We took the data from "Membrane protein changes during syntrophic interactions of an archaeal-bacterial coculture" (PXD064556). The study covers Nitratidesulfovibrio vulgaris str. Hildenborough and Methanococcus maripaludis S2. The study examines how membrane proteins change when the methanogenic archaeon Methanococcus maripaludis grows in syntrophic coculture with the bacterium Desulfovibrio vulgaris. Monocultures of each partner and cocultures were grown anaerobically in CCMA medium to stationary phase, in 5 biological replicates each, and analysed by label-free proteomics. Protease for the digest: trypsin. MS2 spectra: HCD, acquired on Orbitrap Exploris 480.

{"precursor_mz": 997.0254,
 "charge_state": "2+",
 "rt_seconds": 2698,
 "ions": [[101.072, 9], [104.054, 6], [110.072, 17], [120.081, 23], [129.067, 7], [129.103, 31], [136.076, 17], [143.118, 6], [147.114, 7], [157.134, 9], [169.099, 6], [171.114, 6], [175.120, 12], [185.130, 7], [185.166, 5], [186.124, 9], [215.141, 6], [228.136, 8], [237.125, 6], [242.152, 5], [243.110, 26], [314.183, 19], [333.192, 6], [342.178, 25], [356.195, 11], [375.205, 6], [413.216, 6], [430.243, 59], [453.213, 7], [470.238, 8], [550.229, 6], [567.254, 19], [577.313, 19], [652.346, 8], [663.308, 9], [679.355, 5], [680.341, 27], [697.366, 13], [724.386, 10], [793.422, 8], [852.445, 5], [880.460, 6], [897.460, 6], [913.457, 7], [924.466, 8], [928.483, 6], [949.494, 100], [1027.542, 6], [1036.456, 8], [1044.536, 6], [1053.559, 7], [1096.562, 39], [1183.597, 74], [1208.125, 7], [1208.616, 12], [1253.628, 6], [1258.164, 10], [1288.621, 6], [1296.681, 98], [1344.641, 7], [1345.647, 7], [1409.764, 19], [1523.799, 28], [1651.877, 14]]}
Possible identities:
  GANVQNILSFPQFFPGTR: very strong, 99%
Calculated monoisotopic mass: 1992.0217 Da
Precursor error: +7.3 ppm
Protein match: DNA 3'-5' helicase (DVU_0156, Q72FQ7)
Location: 262-279
Precursor neutral mass: 1992.036 Da
Interpreted peaks: 175.120 [y1]; 333.192 [y3]; 430.243 [y4]; 577.313 [y5]; 724.386 [y6]; 852.445 [y7]; 949.494 [y8]; 1096.562 [y9]; 1183.597 [y10]; 1296.681 [y11]; 1409.764 [y12]; 1523.799 [y13]; 1651.877 [y14]; 129.067 [b2]; 243.110 [b3]; 342.178 [b4]; 470.238 [b5]; 697.366 [b7]; 413.216 [y4-NH3]; 453.213 [b5-NH3]; 567.254 [b6-NH3]; 679.355 [b7-H2O]; 680.341 [b7-NH3]; 793.422 [b8-NH3]; 880.460 [b9-NH3]; 101.072 [a2]; 314.183 [a4]; 228.136 [internal VQ]; 356.195 [internal QNI]; 120.081 [imm(F)]